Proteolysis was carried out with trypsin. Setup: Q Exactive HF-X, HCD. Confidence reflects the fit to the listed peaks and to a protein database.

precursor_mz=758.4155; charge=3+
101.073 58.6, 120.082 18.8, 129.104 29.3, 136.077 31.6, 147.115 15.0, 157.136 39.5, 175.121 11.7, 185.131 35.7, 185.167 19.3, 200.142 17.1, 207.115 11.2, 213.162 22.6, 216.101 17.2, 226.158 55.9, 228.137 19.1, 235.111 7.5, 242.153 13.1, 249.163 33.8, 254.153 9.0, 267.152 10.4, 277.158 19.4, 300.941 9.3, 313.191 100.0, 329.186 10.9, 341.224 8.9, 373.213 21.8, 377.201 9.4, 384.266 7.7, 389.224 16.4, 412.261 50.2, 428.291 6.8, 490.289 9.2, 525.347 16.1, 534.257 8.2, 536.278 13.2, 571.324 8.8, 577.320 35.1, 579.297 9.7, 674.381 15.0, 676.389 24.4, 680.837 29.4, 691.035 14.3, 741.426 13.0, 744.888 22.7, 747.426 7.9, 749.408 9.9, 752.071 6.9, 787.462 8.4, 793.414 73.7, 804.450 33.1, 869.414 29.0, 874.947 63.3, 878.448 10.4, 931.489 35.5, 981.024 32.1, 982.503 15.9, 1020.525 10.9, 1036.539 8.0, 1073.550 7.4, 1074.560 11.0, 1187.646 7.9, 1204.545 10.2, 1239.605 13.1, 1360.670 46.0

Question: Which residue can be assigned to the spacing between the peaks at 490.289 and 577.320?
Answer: The two peaks differ by 87.031; this matches serine (S), residue mass 87.032.

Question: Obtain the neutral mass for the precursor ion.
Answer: With 1.00728 as the proton mass, (m/z − 1.00728) × 3 = 2272.225 Da.

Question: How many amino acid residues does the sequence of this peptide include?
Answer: It contains 21 residues.

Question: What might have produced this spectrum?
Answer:
1. ALQVIYPKPNESEGAVSIAMR, probability 0.99

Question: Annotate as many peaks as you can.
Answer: y1 +R = 175.121, y3 +AM = 377.201, y4 +I = 490.289, y5 +S = 577.320, y6 +V = 676.389, y7 +A = 747.426, y8 +G = 804.450, y10 +SE = 1020.525, y13 +PNE = 1360.670, y13²⁺ = 680.837, y14²⁺ +K = 744.888, y15²⁺ +P = 793.414, y16²⁺ +Y = 874.947, y17²⁺ +I = 931.489, y18²⁺ +V = 981.024, b2 +AL = 185.131, b3 +Q = 313.191, b4 +V = 412.261, b5 +I = 525.347, y19-NH3²⁺ = 1036.539, a2 = 157.136, a4 = 384.266, internal VI-CO = 185.167, internal QV-CO = 200.142, internal VI = 213.162, internal PK = 226.158, internal QV = 228.137, internal LQ = 242.153, internal IY-CO = 249.163, internal IY = 277.158, internal LQV = 341.224, internal YPK = 389.224, immonium Q = 101.073, immonium Y = 136.077